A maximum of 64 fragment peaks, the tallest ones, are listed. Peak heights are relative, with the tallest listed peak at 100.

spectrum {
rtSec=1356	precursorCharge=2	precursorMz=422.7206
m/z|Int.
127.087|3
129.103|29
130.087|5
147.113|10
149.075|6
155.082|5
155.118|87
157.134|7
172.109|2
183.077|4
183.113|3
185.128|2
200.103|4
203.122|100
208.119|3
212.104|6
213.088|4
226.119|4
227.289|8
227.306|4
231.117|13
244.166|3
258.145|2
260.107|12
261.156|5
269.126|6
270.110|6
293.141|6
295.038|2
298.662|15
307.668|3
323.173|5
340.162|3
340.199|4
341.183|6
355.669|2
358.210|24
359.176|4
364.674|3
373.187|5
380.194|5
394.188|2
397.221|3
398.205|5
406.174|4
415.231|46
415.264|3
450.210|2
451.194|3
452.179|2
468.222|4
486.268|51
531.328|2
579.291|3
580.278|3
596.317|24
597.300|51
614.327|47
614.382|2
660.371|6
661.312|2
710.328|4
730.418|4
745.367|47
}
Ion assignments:
147.113,y1 +K
261.156,y2 +N
358.210,y3 +P
415.231,y4 +G
208.119,y4 2+
486.268,y5 +A
614.327,y6 +Q
307.668,y6 2+
745.367,y7 +M
373.187,y7 2+
231.117,b2 +VM
359.176,b3 +Q
129.103,y1-H2O
130.087,y1-NH3
340.199,y3-H2O
341.183,y3-NH3
397.221,y4-H2O
398.205,y4-NH3
597.300,y6-NH3
364.674,y7-NH3 2+
203.122,a2
127.087,int GP-CO
155.082,int GP
172.109,int QA-CO
200.103,int QA
212.104,int PN
226.119,int AGP
260.107,int MQ
269.126,int GPN
340.162,int AGPN
Peptide: VMQAGPNK (confidence 99%)
Elemental formula: C35H61N11O11S | Mass error: -0.7 ppm | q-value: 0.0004 | Observed mass: 843.427 Da | Order not fixed by the main ion series: none

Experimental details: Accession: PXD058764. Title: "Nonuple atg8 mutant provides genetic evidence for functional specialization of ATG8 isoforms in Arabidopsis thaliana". Species of origin: Arabidopsis thaliana. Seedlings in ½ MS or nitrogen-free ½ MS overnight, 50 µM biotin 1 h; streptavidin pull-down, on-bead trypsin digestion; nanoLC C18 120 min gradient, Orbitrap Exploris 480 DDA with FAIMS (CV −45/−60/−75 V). Proteins were proteolysed with trypsin. The peptide ions were fragmented by HCD; the mass spectrometer was Orbitrap Exploris 480.